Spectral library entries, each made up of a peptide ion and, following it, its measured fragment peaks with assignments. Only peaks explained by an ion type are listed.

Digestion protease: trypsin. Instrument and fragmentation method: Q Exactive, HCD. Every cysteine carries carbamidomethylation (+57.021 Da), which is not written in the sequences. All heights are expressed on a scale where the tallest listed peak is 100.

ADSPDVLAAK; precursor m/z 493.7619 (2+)
129.10	100	y1-H2O
130.09	33	y1-NH3
147.11	52	y1
157.10	17	internal SP-CO
159.08	48	a2
167.08	8	internal SP-H2O
175.07	3	internal DS-CO
185.09	18	internal SP
185.13	9	internal LA
187.07	88	b2
187.11	4	internal DV-CO
200.14	8	y2-H2O
201.12	6	y2-NH3
203.07	7	internal DS
213.09	59	internal PD
213.16	8	internal VL
215.10	9	internal DV
218.15	37	y2
256.09	4	b3-H2O
256.17	3	internal LAA
274.10	8	b3
282.11	17	internal DSP-H2O
284.20	9	internal VLA
289.19	48	y3
300.12	20	internal DSP
312.16	57	internal PDV
328.19	14	internal DVL
357.21	45	y7²⁺
391.73	4	y8-H2O²⁺
399.19	11	internal SPDV
402.27	42	y4
425.24	14	internal PDVL
501.34	39	y5
567.32	4	internal PDVLAA
616.37	47	y6
713.42	28	y7
915.47	3	y9
Chance of being right: 99%

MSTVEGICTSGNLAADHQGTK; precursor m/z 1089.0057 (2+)
129.10	9	y1-H2O
133.04	13	imm. C(cam)
147.11	7	y1
173.13	21	internal TV-CO
201.07	9	b2-H2O
201.12	18	internal TV
219.08	9	b2
229.12	15	internal VE
266.12	18	internal HQ
286.14	17	internal VEG
300.15	8	internal EGI
302.12	92	b3-H2O
305.18	18	y3
320.13	24	b3
330.17	9	internal TVE
387.19	9	internal TVEG
391.20	13	a4
401.19	26	b4-H2O
415.23	11	y4-H2O
416.21	20	y4-NH3
417.20	9	internal STVE
419.20	7	b4
433.24	21	y4
552.29	13	y5-H2O
570.30	100	y5
605.26	9	b6
667.32	7	y6-H2O
685.33	33	y6
738.35	11	y7-H2O
756.36	40	y7
809.40	10	y8-H2O
827.40	43	y8
940.49	19	y9
1054.53	9	y10
1111.55	30	y11
1198.58	38	y12
1281.62	8	y13-H2O
1299.63	34	y13
1441.65	16	y14-H2O
1442.64	18	y14-NH3
1459.66	63	y14
1572.74	11	y15
1611.77	8	y16-H2O
1612.74	9	y16-NH3
1629.77	35	y16
1740.80	11	y17-H2O
1758.81	18	y17
Chance of being right: 99%

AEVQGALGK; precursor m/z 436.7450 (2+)
129.07	5	internal GA
129.10	67	y1-H2O
130.09	19	y1-NH3
147.11	25	y1
173.09	100	a2
186.09	10	internal QG
186.12	18	y2-H2O
187.11	4	y2-NH3
201.09	87	b2
204.13	59	y2
228.13	14	internal VQ
242.15	6	internal GAL
257.12	19	internal QGA
285.16	13	internal VQG
299.17	4	internal GALG
300.16	2	b3
317.22	37	y3
356.19	9	internal VQGA
370.21	5	internal QGAL
388.26	10	y4
410.20	5	b4-H2O
445.28	50	y5
556.31	35	y6-NH3
573.34	14	y6
672.40	19	y7
Chance of being right: 99%

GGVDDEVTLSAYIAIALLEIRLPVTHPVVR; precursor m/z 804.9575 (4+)
136.08	63	imm. Y
157.13	9	internal IA-CO
175.12	27	y1
183.11	12	internal VT-H2O
185.13	12	internal IA
187.14	42	internal TL-CO
197.13	6	internal PV
199.14	9	internal VV
201.12	15	internal VT
207.11	6	internal AY-CO
214.12	12	b3
215.10	7	internal VD
215.14	17	internal TL
231.06	15	internal DD
235.11	7	internal AY
245.08	18	internal DE
249.16	11	internal YI-CO
256.17	6	internal AIA
277.15	7	internal YI
322.14	18	internal SAY
329.15	15	b4
348.19	11	internal AYI
360.10	22	internal DDE
411.26	7	internal LPVT
426.16	9	b5-H2O
435.23	7	internal LSAY
453.28	7	y4-NH3
459.17	7	internal VDDE
470.31	21	y4
555.20	9	b6-H2O
573.22	9	b6
643.91	38	y11²⁺
764.97	25	y13²⁺
821.51	39	y14²⁺
857.03	76	y15²⁺
904.54	22	y8
913.57	62	y16²⁺
940.58	7	y17-NH3²⁺
949.09	100	y17²⁺
1005.63	53	y18²⁺
1017.63	10	y9
1087.17	40	y19²⁺
1122.69	19	y20²⁺
1166.20	51	y21²⁺
1222.75	10	y22²⁺
Chance of being right: 99%